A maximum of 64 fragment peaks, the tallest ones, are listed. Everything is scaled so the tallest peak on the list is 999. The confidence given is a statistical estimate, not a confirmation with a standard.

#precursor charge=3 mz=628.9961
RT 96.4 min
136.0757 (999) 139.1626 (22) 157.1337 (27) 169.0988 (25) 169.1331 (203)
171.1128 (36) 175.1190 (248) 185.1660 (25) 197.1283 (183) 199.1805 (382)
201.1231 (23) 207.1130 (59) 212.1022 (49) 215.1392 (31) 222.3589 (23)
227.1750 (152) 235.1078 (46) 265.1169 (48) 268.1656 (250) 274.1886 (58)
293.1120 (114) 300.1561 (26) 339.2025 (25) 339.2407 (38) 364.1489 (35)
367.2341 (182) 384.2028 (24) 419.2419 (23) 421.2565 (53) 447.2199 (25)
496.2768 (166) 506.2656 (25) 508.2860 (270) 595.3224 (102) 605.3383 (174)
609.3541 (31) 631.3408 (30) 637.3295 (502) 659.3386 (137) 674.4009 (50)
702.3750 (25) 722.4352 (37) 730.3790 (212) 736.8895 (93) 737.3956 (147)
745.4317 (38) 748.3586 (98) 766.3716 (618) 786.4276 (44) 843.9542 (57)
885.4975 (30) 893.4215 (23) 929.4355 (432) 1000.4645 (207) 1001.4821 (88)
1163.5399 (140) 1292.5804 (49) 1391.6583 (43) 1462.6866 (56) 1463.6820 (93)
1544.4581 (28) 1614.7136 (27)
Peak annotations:
y1 +R: 175.1190
y2 +V: 274.1886
y3 +F: 421.2565
y4 +S: 508.2860
y5 +E: 637.3295
y6 +E: 766.3716
y7 +Y: 929.4355
y8 +A: 1000.4645
y9 +Y: 1163.5399
y10 +E: 1292.5804
y11 +V: 1391.6583
y12 +A: 1462.6866
b2 +LL: 227.1750
b7: 722.4352
b8 +Y: 885.4975
y6-H2O: 748.3586
a2: 199.1805
internal PV-CO: 169.1331
internal VA: 171.1128
internal PV: 197.1283
internal YA-CO: 207.1130
internal YA: 235.1078
internal EY-CO: 265.1169
internal PVA: 268.1656
internal EY: 293.1120
internal AVE: 300.1561
internal EYA: 364.1489
internal PVAV: 367.2341
internal PVAVE: 496.2768
internal PVAVEY: 659.3386
imm Y: 136.0757
y12 M+1: 1463.6820
Plausible peptides:
  LLPVAVEYAYEESFVR: very high
Modifications: none; Molecular formula: C89H133N19O26; Theoretical neutral mass: 1883.9669 Da; Explained intensity: 79%; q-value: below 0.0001; Measured neutral mass: 1883.966 Da; Order not fixed by the main ion series: P3-V4

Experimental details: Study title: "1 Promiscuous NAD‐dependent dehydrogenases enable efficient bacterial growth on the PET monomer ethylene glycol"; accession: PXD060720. The sample was prepared from Paracoccus denitrificans SD1. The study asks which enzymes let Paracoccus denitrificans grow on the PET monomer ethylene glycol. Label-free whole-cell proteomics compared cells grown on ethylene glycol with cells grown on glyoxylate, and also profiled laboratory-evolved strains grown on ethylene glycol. Experimental condition: material: cells. Digestion enzyme: trypsin. These are HCD spectra acquired on Orbitrap Exploris 480.